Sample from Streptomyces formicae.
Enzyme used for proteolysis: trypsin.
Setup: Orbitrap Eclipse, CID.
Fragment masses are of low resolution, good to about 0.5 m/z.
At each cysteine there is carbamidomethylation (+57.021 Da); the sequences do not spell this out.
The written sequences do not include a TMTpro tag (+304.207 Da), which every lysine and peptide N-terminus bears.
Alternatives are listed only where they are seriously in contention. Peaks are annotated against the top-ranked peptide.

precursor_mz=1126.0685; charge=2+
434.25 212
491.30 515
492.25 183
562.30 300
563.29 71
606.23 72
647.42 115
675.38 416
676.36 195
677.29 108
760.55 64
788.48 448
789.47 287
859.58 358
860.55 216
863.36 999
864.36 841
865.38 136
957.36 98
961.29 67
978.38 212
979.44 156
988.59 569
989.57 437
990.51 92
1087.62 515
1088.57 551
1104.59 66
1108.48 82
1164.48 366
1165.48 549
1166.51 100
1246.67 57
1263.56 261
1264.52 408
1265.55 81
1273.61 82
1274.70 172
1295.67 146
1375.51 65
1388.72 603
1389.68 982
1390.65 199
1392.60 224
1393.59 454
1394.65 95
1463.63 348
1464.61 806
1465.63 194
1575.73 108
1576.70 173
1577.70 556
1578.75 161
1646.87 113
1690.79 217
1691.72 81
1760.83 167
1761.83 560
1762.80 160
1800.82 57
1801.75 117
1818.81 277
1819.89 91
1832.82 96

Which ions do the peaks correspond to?
491.30	y5
606.23	y6
677.29	y7
863.36	y8
978.38	y9
1164.48	y10
1263.56	y11
1392.60	y12
1463.63	y13
1576.70	y14
434.25	b1
562.30	b2
675.38	b3
788.48	b4
859.58	b5
988.59	b6
1087.62	b7
1273.61	b8
1388.72	b9
1760.83	b12
961.29	y9-17
1246.67	y11-17
1375.51	y12-17
1800.82	y16-17
647.42	a3
760.55	a4
492.25	y5 13C
563.29	b2 13C
676.36	b3 13C
789.47	b4 13C
860.55	b5 13C
979.44	y9 13C
989.57	b6 13C

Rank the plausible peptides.
1. EQLLAEVWDWADASGTR (0.99)

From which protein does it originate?
Response regulator transcription factor (J4032_06895, A0ABY3WN97), residues 198 to 214 (other genes whose proteins hold it: 1).

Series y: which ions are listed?
y5, y6, y7, y8, y9, y10, y11, y12, y13 and y14.

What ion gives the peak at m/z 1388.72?
Ion: b9. m/z: 1388.72. Corresponds to the first 9 residues (EQLLAEVWD), charge 1+.